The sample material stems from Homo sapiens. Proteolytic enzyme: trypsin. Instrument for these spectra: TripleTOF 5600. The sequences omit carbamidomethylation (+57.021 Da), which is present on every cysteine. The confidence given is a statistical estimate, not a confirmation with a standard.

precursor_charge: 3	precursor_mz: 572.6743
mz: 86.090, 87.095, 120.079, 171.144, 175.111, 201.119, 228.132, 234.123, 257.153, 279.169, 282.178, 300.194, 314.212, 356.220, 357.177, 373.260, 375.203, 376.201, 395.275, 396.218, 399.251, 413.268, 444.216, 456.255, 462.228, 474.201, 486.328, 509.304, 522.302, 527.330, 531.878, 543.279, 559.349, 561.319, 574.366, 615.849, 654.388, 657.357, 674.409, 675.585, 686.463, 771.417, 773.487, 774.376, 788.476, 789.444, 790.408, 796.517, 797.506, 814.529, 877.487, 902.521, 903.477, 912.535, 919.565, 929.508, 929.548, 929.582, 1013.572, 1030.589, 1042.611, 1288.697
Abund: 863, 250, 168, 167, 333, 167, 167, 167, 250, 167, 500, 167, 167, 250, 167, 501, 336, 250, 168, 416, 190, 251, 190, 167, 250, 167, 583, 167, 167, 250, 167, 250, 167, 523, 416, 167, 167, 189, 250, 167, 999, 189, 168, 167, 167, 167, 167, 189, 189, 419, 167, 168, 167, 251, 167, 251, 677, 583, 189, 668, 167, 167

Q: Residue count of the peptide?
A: The peptide is 15 residues long.

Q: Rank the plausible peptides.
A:
1) ISVINFLDQLSLVVR, 99%

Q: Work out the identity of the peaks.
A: y3 = 373.260 | y6 = 686.463 | y7 = 814.529 | y8 = 929.548 | y9 = 1042.611 | b3 = 300.194 | b4 = 413.268 | b5 = 527.330 | b8 = 902.521 | y7-18 = 796.517 | y7-17 = 797.506 | y7-17(2+) = 399.251 | y8-17 = 912.535 | b3-18 = 282.178 | b4-18 = 395.275 | b5-18 = 509.304 | b6-17 = 657.357 | int(LSL) = 314.212 | int(LDQ) = 357.177 | int(INF) = 375.203 | Imm-F = 120.079